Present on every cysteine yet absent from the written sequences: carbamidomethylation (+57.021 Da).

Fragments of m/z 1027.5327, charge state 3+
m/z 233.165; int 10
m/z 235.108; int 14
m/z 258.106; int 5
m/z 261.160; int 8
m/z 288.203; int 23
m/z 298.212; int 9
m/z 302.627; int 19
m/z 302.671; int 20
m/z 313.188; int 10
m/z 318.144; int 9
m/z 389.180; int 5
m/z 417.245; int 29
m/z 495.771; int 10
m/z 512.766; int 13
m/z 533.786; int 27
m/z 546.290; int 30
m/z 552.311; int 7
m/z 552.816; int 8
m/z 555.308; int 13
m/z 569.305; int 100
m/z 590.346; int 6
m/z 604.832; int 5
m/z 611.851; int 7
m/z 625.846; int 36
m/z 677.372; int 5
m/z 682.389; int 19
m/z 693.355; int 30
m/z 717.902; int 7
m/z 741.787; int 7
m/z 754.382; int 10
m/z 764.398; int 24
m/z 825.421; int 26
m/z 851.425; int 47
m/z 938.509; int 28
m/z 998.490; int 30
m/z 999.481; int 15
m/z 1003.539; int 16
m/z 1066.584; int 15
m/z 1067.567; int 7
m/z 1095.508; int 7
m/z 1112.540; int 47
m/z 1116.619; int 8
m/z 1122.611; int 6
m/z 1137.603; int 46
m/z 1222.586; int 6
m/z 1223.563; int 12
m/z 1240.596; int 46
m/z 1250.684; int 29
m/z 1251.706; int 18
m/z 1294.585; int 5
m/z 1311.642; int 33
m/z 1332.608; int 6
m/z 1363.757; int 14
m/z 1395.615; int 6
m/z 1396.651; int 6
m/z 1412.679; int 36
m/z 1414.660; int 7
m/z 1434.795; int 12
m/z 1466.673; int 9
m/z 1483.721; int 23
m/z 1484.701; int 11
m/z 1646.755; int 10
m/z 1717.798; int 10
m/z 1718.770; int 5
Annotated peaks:
mz,ion
233.165,a(2)+
235.108,AY internal
261.160,b(2)+
288.203,y(2)+
298.212,ALL internal
313.188,QAI internal
417.245,y(3)+
533.786,b(9)++
546.290,y(4)+
569.305,b(10)++
625.846,b(11)++
682.389,b(12)++
693.355,y(5)+
717.902,b(13)++
754.382,b(6)+
764.398,y(6)+
825.421,b(7)+
851.425,y(7)+
938.509,b(8)+
998.490,y(8)+
1066.584,b(9)+
1095.508,y(9)-NH3+
1112.540,y(9)+
1137.603,b(10)+
1222.586,y(10)-H2O+
1223.563,y(10)-NH3+
1240.596,y(10)+
1250.684,b(11)+
1294.585,y(11)-NH3+
1311.642,y(11)+
1363.757,b(12)+
1412.679,y(12)+
1434.795,b(13)+
1466.673,y(13)-NH3+
1483.721,y(13)+
1646.755,y(14)+
1717.798,y(15)+
Peptide call: FLEVHQAIQALLAYATAQNFSAFEERL
Conf.: 0.99
Molecular formula: C142H214N36O41 | Share of listed intensity explained: 78% | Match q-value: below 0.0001 | Source protein: MICOS complex subunit MIC60 (EmuJ_000851600, A0A068Y803) | Position in protein: 600-626 | Taxon: Echinococcus multilocularis

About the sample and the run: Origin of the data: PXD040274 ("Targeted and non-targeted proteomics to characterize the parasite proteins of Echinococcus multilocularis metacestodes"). The sample under study is from Echinococcus multilocularis. Conditions of this sample: material: metacestode vesicle tissue; method: nanoLC C18, Q Exactive, data-dependent label-free. The proteins had been digested by trypsin. Fragmentation by HCD.